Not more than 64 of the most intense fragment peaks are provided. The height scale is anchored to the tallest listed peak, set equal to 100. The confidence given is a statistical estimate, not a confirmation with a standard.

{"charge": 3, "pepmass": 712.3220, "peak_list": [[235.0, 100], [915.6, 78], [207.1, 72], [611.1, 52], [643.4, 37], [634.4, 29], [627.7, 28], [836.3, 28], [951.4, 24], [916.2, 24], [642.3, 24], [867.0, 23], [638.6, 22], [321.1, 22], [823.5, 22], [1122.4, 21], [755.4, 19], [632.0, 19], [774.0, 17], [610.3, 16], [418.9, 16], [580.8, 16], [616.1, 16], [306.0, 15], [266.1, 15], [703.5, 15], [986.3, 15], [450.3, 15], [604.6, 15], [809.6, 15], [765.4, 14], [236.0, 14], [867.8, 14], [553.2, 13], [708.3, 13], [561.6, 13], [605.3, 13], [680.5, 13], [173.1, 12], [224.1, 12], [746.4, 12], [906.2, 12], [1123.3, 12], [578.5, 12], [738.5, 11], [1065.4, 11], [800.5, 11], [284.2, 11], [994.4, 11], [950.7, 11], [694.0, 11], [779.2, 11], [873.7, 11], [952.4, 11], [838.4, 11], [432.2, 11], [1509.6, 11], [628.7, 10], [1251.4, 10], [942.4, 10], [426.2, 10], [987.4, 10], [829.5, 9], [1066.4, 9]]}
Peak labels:
207.1  a2
235.0  b2
266.1  y2-H2O
284.2  y2
306.0  b3
418.9  y8++
426.2  y4
561.6  y12++
578.5  y17+++
634.4  y19+++
642.3  y6
738.5  b15-H2O++
746.4  y15-H2O++
755.4  y15++ or b7
779.2  y7
823.5  y16++
836.3  y8
867.0  y17++
915.6  y18++
951.4  y9
952.4  y9 iso1
986.3  y20++
1065.4  y11
1066.4  y11 iso1
1122.4  y12
1123.3  y12 iso1
1251.4  y13
1509.6  y15
First choice: YAAPSK[Label:13C(6)15N(2)]EEEGGGDGHSEAAEK[Label:13C(6)15N(2)] (0.99)
Theoretical neutral mass: 2133.9422 Da
Share of listed intensity explained: 53%
Protein: TELO2-interacting protein 2 (TTI2, Q6NXR4)
Position in protein: 92-112
Protein's organism: Homo sapiens
Precursor neutral mass: 2133.944 Da
Order not shown by the fragments: S16-E17, E20-K21

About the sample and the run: Organism of origin: Homo sapiens. The spectra were recorded on Orbitrap Fusion. Fragment tolerance: 0.5 m/z.